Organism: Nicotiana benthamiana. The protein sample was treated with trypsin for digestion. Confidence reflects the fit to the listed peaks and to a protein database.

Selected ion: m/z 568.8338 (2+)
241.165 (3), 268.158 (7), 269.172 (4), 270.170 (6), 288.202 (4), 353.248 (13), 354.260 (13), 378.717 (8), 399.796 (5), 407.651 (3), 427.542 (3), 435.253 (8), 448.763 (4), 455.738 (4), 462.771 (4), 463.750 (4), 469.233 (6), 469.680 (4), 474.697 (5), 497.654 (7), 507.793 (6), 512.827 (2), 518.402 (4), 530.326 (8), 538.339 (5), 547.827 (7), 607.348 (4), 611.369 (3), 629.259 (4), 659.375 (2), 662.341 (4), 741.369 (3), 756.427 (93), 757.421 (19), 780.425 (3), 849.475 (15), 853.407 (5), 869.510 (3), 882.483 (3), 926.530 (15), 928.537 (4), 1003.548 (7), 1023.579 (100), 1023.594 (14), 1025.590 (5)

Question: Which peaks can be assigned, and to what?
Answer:
288.202 y2
530.326 y4
659.375 y5
756.427 y6
378.717 y6^2
869.510 y7
435.253 y7^2
926.530 y8
1023.579 y9
607.348 b6
849.475 b8
469.233 internal PELE

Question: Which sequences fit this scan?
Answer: IPGLPELELR (confidence 99%)

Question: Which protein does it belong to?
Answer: LOW QUALITY PROTEIN: UDP-glycosyltransferase 74F2-like (LOC104216726, A0A1U7VAT8, Nicotiana sylvestris), residues 165 to 174.